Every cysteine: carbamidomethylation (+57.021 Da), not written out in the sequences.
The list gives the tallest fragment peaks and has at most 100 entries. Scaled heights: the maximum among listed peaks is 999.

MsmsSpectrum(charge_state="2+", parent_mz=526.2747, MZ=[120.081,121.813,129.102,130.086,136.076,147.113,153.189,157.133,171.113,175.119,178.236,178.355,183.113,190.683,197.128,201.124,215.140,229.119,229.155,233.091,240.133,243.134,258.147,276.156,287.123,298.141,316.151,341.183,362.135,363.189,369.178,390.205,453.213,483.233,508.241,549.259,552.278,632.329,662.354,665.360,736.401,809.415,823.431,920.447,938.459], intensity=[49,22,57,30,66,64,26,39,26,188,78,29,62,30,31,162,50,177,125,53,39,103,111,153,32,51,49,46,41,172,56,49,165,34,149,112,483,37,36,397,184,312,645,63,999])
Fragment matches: 136.076 imm(Y); 175.119 y1; 201.124 a2; 229.119 b2; 298.141 b3-H2O; 316.151 b3; 369.178 b4-H2O; 453.213 y3; 552.278 y4; 665.360 y5; 736.401 y6; 823.431 y7; 920.447 y8-H2O; 938.459 y8
Best match: LDSAIVYDR (prob. 0.99)
Chemical formula: C46H74N12O16
Theoretical neutral mass: 1050.5346 Da
Error: +0.3 ppm
Cleavages seen: 7 of 8
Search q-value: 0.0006
Neutral mass: 1050.535 Da

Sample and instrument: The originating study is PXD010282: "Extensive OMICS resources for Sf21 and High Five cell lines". The study's record names Spodoptera frugiperda and Trichoplusia ni. Sample details: strain: High Five; material: cells; extract: tryptic peptides, high pH reversed-phase prefractionated; method: MaxQuant Andromeda peak list, HCD FTMS. Proteins were cut into peptides with trypsin. Fragment m/z values are singly charged equivalents where a charge could be assigned, and as recorded otherwise.